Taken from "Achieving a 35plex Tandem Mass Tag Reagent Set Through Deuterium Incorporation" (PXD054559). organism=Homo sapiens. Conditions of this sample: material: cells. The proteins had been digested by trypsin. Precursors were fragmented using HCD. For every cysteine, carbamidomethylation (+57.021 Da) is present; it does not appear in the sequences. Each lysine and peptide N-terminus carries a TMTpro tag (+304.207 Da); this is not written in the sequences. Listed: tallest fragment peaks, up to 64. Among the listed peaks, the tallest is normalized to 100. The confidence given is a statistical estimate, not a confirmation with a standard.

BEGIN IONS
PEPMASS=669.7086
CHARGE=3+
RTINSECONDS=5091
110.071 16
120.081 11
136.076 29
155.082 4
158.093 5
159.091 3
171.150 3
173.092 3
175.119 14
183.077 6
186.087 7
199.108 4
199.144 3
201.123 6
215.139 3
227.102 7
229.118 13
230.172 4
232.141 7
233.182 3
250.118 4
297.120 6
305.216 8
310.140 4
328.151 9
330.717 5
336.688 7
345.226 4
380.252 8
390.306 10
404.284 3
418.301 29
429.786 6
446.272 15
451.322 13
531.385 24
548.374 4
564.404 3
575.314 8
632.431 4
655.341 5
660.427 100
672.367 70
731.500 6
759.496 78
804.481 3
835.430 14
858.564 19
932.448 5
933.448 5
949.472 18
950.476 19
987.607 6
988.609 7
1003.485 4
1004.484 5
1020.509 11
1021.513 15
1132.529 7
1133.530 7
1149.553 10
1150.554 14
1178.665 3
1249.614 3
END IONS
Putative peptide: IIEVVEANYPETLGR
Posterior probability: 99%
Other contenders: none close
Mods: only the fixed ones; Formula: C84[13C]7H148N20[15N]2O28; Calculated monoisotopic mass: 2006.1009 Da; Mass error: +1.5 ppm; Intensity explained: 85%; Backbone bonds with an ion: 14 of 14; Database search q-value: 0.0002; Organism: Homo sapiens; Order not fixed by the main ion series: none
Fragment assignments: 136.076 = Y immonium; 158.093 = y1-NH3; 171.150 = internal VV-CO; 175.119 = y1; 186.087 = internal AN; 199.108 = internal PE-CO; 199.144 = internal VV; 201.123 = internal EV-CO; 215.139 = internal TL; 227.102 = internal PE; 229.118 = internal EV; 232.141 = y2; 305.216 = whole tag; 310.140 = internal PET-H2O; 328.151 = internal PET; 336.688 = y6++; 345.226 = y3; 390.306 = a1; 418.301 = b1; 446.272 = y4; 531.385 = b2; 575.314 = y5; 632.431 = a3; 655.341 = y6-NH3; 660.427 = b3; 672.367 = y6; 731.500 = a4; 759.496 = b4; 835.430 = y7; 858.564 = b5; 932.448 = y8-NH3; 933.448 = y8-NH3 isotope; 949.472 = y8; 950.476 = y8 isotope; 987.607 = b6; 988.609 = b6 isotope; 1003.485 = y9-NH3; 1004.484 = y9-NH3 isotope; 1020.509 = y9; 1021.513 = y9 isotope; 1132.529 = y10-NH3; 1133.530 = y10-NH3 isotope; 1149.553 = y10; 1150.554 = y10 isotope